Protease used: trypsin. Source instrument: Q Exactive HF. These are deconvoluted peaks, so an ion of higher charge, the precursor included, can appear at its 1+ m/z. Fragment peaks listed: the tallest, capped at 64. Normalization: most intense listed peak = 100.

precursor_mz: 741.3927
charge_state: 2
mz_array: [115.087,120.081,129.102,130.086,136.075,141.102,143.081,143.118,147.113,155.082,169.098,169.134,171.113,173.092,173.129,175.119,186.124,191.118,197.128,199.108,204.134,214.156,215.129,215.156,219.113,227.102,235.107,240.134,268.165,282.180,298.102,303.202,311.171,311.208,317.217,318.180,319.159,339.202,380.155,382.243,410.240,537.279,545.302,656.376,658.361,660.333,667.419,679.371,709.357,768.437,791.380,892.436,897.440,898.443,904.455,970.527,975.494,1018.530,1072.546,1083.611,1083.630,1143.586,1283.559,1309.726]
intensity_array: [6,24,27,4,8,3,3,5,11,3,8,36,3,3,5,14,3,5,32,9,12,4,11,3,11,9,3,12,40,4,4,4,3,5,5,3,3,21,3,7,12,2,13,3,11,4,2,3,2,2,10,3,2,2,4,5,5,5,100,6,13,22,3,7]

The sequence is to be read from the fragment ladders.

Precursor at m/z 741.3927 and 2+, hence neutral mass 1480.771 Da.

y series, reading in from the C-terminus, initial value water plus a proton (19.018):
y1 175.119: +156.101 = R
y? 545.302: +370.183 = residues not identified by this step
y? 660.333: +115.031 = D
y? 904.455: +244.122 = a gap that fits F + P, or L/I + M (order open)
y? 975.494: +71.039 = A
y? 1072.546: +97.052 = P
y? 1143.586: +71.040 = A
From the end of the y ladder to the whole peptide (MH+): 338.19 = residues not identified by this step

b series, read from the N-terminus, starting from a proton (1.007):
b2 143.081: +142.074 = possibly A + A
b3 240.134: +97.053 = P
b4 339.202: +99.068 = V
b5 410.240: +71.038 = A

Putting the steps together: [gap 142.074]PVAPA[gap 244.122]D[gap 370.183]R. This is not a full sequence.

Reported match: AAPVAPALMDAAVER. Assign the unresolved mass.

142.074 Da is AA, whose residues add up to 142.074.
244.122 Da is LM, whose residues add up to 244.125.
370.183 Da is AAVE, whose residues add up to 370.185.
Total: 1480.771 Da calculated, 1480.771 Da from the precursor.

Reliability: confident, 99%
Fragment annotation:
ion	m/z
y1	175.119
y5	545.302
y6	660.333
y8	904.455
y9	975.494
y10	1072.546
y11	1143.586
b2	143.081
b3	240.134
b4	339.202
b5	410.240
a2	115.087
a4	311.208
a5	382.243
int(APV)	268.165
int(PAL)	282.180